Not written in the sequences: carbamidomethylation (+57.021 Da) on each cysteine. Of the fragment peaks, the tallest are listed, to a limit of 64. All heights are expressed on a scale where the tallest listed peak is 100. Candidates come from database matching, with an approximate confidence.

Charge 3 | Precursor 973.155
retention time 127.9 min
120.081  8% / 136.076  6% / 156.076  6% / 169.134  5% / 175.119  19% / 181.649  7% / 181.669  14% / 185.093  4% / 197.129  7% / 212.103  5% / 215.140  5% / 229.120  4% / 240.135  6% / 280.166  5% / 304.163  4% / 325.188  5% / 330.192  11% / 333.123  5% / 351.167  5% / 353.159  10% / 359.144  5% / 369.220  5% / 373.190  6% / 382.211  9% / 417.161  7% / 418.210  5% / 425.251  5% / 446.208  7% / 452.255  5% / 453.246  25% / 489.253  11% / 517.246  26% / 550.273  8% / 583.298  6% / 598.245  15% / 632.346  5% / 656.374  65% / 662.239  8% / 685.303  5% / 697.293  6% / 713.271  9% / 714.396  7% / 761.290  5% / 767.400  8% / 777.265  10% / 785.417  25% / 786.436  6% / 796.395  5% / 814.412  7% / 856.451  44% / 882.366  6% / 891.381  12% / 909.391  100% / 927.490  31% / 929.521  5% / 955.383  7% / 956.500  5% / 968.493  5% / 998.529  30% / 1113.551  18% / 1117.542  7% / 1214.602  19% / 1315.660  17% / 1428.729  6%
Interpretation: GAGM(+15.99)LAPSLATMLCVLTTDAAAEPAALER
Assignment confidence: confident, 99%
Modified residues: oxidation on M4; Explained intensity: 56%; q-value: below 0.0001; Source protein: Arginine biosynthesis bifunctional protein ArgJ (argJ, P9WPZ3); Observed mass: 2916.443 Da; Residues whose order the peaks leave open: G1-M4, P7-L9, A10-M12, L13-V15, A25-L27
Ions assigned:
175.119: y1
185.093: internal-PS
197.129: internal-LT-H2O
215.140: internal-LT
240.135: internal-PAA
280.166: y5^2
304.163: y2
333.123: b4
373.190: internal-LCV
382.211: b5-CH4SO
418.210: a5
446.208: b5
453.246: b6-CH4SO
489.253: a6
517.246: b6
656.374: y6
767.400: y7-H2O
785.417: y7
814.412: b9
856.451: y8
927.490: y9
968.493: b11-H2O
998.529: y10
1113.551: y11
1117.542: b12
1214.602: y12
1315.660: y13
1428.729: y14

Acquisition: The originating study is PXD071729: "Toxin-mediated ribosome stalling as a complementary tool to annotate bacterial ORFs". Sample: Mycobacterium tuberculosis H37Rv. Proteins were cut into peptides with trypsin. Data were collected on Orbitrap Eclipse.